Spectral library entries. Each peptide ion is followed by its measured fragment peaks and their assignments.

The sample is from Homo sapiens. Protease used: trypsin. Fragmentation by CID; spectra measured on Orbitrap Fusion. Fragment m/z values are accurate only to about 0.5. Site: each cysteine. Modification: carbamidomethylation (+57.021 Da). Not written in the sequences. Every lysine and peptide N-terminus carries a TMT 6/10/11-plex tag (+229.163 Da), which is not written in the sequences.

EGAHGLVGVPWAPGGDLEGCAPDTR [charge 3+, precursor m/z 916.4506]
312.6;0.069 (b4(2+))
341.2;0.197 (b5(2+))
355.2;0.175
383.8;0.104
397.7;0.117 (b6(2+))
433.3;0.072
447.2;0.091 (b7(2+))
475.8;0.476 (b8(2+))
487.3;0.137 (b3)
488.2;0.144 (y4)
511.3;0.172
525.4;0.518 (b9(2+))
666.9;0.171 (b11(2+))
673.0;0.396 (y13(2+))
701.8;0.112
702.5;0.652 (b12(2+))
708.3;0.086 (y14(2+))
772.7;0.090
773.6;0.134
776.3;0.125 (y7)
807.6;0.089
823.3;0.081
850.0;0.842 (y16(2+))
864.0;0.112
865.4;0.068 (b16(2+))
893.6;0.126 (b7)
986.5;0.074 (b18(2+))
1018.6;0.099 (y9)
1021.6;0.070 (a9)
1048.6;0.070
1049.6;1.000 (b9)
1050.6;0.302 (b9 isotope)
1130.7;0.179 (b21(2+))
1236.7;0.198 (b23(2+))
1344.6;0.735 (y13)
1345.6;0.333 (y13 isotope)
1403.8;0.253 (b12)
1415.6;0.073 (y14)
1698.8;0.266 (y16)
1699.8;0.160 (y16 isotope)
Certainty: near certain

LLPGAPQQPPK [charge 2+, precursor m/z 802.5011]
230.1;0.125
315.2;0.133 (a1)
343.2;0.402 (b1)
376.3;0.306 (y1)
428.4;0.080 (a2)
456.4;0.771 (b2)
457.2;0.084
473.3;0.141 (y2)
513.2;0.086
570.4;0.760 (y3)
571.3;0.126 (y3 isotope)
574.8;0.105 (y9(2+))
579.3;0.128
631.5;0.186 (y10(2+))
653.6;0.137
681.5;0.507 (b5)
682.5;0.092 (b5 isotope)
714.8;0.077
770.5;0.074
777.5;0.089
786.4;0.148
787.3;0.101
793.4;0.142 (p-H2O(2+))
794.3;0.214 (p-NH3(2+))
818.0;0.146
861.1;0.166
906.6;0.081 (b7)
917.7;0.511
918.4;0.126
923.6;0.454 (y6)
924.5;0.083 (y6 isotope)
955.4;0.111
1014.6;0.082
1034.7;0.609 (b8)
1035.6;0.116 (b8 isotope)
1123.7;0.076
1148.7;1.000 (y9)
1149.7;0.281 (y9 isotope)
1261.8;0.212 (y10)
1446.9;0.111
Certainty: near certain

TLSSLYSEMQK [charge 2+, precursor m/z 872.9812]
376.3;0.618 (y1)
504.4;0.424 (y2)
531.3;0.473 (b3)
635.4;0.465 (y3)
670.3;0.334
703.2;0.332
731.5;0.720 (b5)
741.8;0.327
770.6;0.368
771.5;0.342
779.5;0.339
826.8;0.360
844.3;0.444
850.0;0.644
851.5;0.653 (y5)
852.2;0.516
855.2;0.312
856.1;0.453
857.6;0.358
858.7;0.507
859.9;0.389
863.7;0.534 (p-H2O(2+))
864.5;1.000
894.5;0.373 (b6)
911.0;0.333
920.5;0.334
942.3;0.451
955.0;0.443
976.2;0.374
979.9;0.309
995.3;0.337
1007.4;0.319
1013.9;0.346
1014.7;0.373 (y6)
1035.0;0.319
1110.6;0.358 (b8)
1214.6;0.424 (y8)
1586.8;0.306
1587.9;0.541
1589.0;0.412
Certainty: near certain

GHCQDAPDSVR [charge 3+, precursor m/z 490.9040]
175.2;0.045 (y1)
230.2;0.069
247.2;0.063
278.6;0.086
287.2;0.134 (b1 or y5(2+))
292.7;0.082 (b3(2+))
301.3;0.104
311.1;0.076
342.6;0.069
356.8;0.312 (b4(2+))
358.0;0.047
361.2;0.185 (y3)
376.3;0.102
405.7;0.125
414.4;1.000 (b5(2+))
424.2;0.406 (b2)
425.2;0.055 (b2 isotope)
435.7;0.112
441.2;0.057
449.8;0.629 (b6(2+))
450.7;0.080
458.6;0.369
459.2;0.142 (y4-NH3)
466.2;0.072
473.3;0.225
476.2;0.068 (y4)
479.3;0.045
481.9;0.118
485.1;0.276 (p-H2O(3+))
515.4;0.080 (y9-H2O(2+))
524.2;0.141 (y9(2+))
524.9;0.078
555.9;0.138 (b8(2+))
573.3;0.618 (y5)
574.2;0.162 (y5 isotope)
584.3;0.086 (b3)
644.4;0.233 (y6)
645.4;0.067 (y6 isotope)
759.4;0.221 (y7)
760.4;0.055 (y7 isotope)
Certainty: near certain